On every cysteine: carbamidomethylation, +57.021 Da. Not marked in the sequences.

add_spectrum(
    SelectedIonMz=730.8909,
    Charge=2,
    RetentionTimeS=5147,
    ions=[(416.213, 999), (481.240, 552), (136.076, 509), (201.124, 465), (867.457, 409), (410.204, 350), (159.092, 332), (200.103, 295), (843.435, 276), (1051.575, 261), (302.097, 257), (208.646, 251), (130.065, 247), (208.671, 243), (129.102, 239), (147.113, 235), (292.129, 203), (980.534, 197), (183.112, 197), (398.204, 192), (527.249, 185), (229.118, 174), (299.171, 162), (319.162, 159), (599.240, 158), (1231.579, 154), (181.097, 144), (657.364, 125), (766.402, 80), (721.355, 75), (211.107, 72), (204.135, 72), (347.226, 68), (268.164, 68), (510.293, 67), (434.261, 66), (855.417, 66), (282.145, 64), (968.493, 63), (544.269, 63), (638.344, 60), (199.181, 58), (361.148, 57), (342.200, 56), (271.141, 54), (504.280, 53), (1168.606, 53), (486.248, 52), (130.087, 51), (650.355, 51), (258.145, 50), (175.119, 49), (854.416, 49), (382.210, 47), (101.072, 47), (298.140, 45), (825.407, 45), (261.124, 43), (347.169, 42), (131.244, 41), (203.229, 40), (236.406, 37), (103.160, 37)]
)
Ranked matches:
  [-17.0265]-QVAQALTQQYSLK (99%)
Mods: cyclisation to pyroglutamate on the N-terminus; Molecular formula: C65H105N17O21; Share of listed intensity explained: 38%; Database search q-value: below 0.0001; Protein match: Large ribosomal subunit protein bL9 (rplI, A0A3Q8C879); Protein's organism: Liquorilactobacillus hordei; Precursor neutral mass: 1459.767 Da
Interpreted peaks: y1 (147.113); y3 (347.226); y4 (510.293); y5 (638.344); y6 (766.402); y7 (867.457); y8 (980.534); y9 (1051.575); b2 (211.107); b3 (282.145); b4 (410.204); b5 (481.240); y1-H2O (129.102); y1-NH3 (130.087); a2 (183.112); a4 (382.210); int AQA (271.141); int VAQ (299.171); imm Q (101.072); imm Y (136.076)

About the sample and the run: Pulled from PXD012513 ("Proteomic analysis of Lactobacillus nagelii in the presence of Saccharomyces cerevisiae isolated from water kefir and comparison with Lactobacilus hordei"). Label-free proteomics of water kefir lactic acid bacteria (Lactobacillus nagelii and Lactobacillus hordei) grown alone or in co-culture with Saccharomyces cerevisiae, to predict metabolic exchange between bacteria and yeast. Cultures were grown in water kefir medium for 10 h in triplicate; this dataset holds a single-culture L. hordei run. Sample details: organism: Liquorilactobacillus hordei; strain: TMW 1.1822; material: whole culture cells; treatment: none (single culture); time: 10 hour; medium: water kefir medium. Protease: trypsin. Setup: Q Exactive HF, HCD.